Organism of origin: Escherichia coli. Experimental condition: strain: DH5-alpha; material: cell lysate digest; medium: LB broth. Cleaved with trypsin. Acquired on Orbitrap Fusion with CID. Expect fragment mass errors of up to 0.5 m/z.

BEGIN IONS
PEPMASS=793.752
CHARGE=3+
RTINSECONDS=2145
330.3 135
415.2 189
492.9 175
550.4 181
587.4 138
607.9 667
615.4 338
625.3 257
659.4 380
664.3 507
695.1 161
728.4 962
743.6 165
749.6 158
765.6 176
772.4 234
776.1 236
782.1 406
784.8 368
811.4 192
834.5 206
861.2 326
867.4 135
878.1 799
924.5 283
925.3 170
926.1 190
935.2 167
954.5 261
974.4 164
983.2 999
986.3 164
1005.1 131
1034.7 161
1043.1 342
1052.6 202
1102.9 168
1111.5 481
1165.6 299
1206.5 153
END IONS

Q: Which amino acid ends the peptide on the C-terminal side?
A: K, lysine.

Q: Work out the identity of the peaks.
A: y4 at 659.4, y4++ at 330.3, y7++ +PNN at 492.9, y8++ +D at 550.4, y9++ +D at 607.9, y10++ +I at 664.3, y11++ +Q at 728.4, y12++ +I at 784.8, y13++ +V at 834.5, y14++ +S at 878.1, y16++ +PI at 983.2, b4 at 415.2, b6 +PI at 625.3, b8 +SV at 811.4, b9 +I at 924.5, b10 +Q at 1052.6, b11 +I at 1165.6, b16++ at 861.2, b9 13C at 925.3

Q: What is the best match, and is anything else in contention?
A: TNAQPISVIQIDDPNNPGEK[TMT6plex]
Match confidence: secure, 99%

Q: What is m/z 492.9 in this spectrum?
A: What appears at m/z 492.9 is y7++, namely the last 7 residues (PNNPGEK), charge 2+.

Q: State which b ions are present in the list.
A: b4, b6, b8, b9, b10, b11 and b16.